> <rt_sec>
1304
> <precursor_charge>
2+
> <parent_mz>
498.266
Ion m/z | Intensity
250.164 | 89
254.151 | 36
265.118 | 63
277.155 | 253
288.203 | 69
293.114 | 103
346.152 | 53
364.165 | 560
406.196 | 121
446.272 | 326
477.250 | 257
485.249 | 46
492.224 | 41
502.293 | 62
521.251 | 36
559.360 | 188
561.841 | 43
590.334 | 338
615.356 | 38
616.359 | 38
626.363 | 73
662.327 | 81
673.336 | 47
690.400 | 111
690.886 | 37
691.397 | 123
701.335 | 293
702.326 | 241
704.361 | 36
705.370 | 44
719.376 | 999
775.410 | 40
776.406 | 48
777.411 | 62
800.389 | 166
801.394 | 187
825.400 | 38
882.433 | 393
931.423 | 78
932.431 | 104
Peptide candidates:
* LYELIC(+57.02)GK (confidence 99%)
Calculated monoisotopic mass: 994.5158 Da | Matched intensity: 53% | Bonds covered: 5 of 7 | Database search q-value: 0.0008 | Protein: Serine/threonine protein kinase (MXAN_6570, Q1CY31) | Taxon: Myxococcus xanthus | Observed mass: 994.517 Da | Specificity: one end was not made by the enzyme | Order not shown by the fragments: C6-K8
Peak assignments:
265.12	internal YE-CO
277.16	b2
293.11	internal YE
346.15	y3-H2O
364.17	y3
406.20	b3
477.25	y4
590.33	y5
719.38	y6
882.43	y7

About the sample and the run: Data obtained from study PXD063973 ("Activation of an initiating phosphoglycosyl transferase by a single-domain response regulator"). Source organism: Myxococcus xanthus DK 1622. The study asks how the phosphorylated single-domain response regulator EpsW activates exopolysaccharide biosynthesis in Myxococcus xanthus. It compares whole-cell proteomes of an epsW deletion mutant and wild type, and uses MiniTurbo proximity labelling (mTurbo-EpsW versus an sfGFP-mTurbo control) in wild type, difE and difD difG mutant backgrounds to find EpsW interaction partners. Sample details: strain: DK1622 background; material: cells. Proteolysis was carried out with trypsin. Acquisition details: instrument Orbitrap Exploris 480, fragmentation HCD.